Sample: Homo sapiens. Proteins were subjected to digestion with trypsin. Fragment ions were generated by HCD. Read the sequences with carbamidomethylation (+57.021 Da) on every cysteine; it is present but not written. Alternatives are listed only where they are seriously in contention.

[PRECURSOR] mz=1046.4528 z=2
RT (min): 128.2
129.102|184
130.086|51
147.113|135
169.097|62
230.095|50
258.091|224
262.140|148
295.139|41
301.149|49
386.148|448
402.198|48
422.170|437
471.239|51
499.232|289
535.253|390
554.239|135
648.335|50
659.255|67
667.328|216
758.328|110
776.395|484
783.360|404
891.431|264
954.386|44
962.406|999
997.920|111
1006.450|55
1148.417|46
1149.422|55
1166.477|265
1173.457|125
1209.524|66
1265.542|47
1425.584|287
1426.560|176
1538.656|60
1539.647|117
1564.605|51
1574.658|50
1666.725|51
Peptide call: PAPCQICVCDN(+0.98)GAILCDK, 0.99
Modified residues: deamidation on N11 | Molecular formula: C84H138N24O30S4 | Species: Homo sapiens | Measured neutral mass: 2090.891 Da | Stretches of unproven order: P3-C4, G12-A13
Matched peaks: 129.102 y1-H2O, 130.086 y1-NH3, 147.113 y1, 169.097 b2, 230.095 internal PC-CO, 258.091 internal PC, 262.140 y2, 386.148 internal PCQ, 422.170 y3, 499.232 internal PCQI, 535.253 y4, 554.239 b5, 648.335 y5, 667.328 b6, 758.328 internal PCQICV, 776.395 y7, 891.431 y8, 962.406 y16^2, 997.920 y17^2, 1006.450 y9, 1166.477 y10, 1265.542 y11, 1425.584 y12, 1426.560 b13-H2O, 1538.656 y13, 1539.647 b14-H2O, 1666.725 y14